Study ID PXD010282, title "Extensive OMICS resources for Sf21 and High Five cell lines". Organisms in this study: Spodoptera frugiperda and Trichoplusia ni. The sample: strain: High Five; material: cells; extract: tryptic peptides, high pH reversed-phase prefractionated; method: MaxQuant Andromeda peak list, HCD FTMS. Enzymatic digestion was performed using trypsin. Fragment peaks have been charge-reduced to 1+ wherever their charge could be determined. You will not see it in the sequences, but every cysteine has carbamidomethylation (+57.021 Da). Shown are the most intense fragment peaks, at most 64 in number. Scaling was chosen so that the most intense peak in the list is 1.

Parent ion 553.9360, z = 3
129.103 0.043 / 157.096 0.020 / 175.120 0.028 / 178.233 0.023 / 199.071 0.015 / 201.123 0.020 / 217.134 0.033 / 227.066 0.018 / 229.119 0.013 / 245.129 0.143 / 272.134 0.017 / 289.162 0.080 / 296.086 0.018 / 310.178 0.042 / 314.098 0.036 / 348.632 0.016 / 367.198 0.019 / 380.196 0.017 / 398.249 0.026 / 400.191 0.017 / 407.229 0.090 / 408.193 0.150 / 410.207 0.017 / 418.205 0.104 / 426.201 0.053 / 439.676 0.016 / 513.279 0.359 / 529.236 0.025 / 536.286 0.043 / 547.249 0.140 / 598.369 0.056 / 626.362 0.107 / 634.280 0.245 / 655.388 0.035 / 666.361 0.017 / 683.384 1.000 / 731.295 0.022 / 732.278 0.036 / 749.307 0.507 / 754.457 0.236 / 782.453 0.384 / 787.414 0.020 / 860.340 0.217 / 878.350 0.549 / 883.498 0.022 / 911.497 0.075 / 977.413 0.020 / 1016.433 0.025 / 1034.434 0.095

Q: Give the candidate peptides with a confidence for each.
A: RLQDIGVEN(+0.98)SEENR (very strong)

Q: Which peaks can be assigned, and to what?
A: 683.384 [b6]; 878.350 [y7]; 749.307 [y6]; 782.453 [b7]; 513.279 [b4]; 634.280 [y5]; 754.457 [a7]; 860.340 [y7-H2O]; 547.249 [y4]; 626.362 [b5]; 418.205 [y3]; 1034.434 [y9]; 289.162 [y2]; 911.497 [b8]; 598.369 [a5]; 129.103 [internal GV-CO]; 732.278 [y6-NH3]; 655.388 [a6]; 175.120 [y1]; 398.249 [b3]; 529.236 [y4-H2O]; 1016.433 [y9-H2O]; 731.295 [y6-H2O]; 883.498 [a8]; 977.413 [y8]; 201.123 [internal DI-CO]; 157.096 [internal GV]; 666.361 [b6-NH3]; 400.191 [y3-H2O]; 272.134 [y2-NH3]; 439.676 [y7²⁺]; 229.119 [internal DI]

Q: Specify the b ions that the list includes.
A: b3, b4, b5, b6, b7 and b8.

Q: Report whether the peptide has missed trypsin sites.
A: Cleavage was missed after R1, for a total of 1.

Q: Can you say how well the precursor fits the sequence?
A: The calculated m/z is 553.9359, so the error is +0.1 ppm.

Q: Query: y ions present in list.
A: y1, y2, y3, y4, y5, y6, y7, y8 and y9.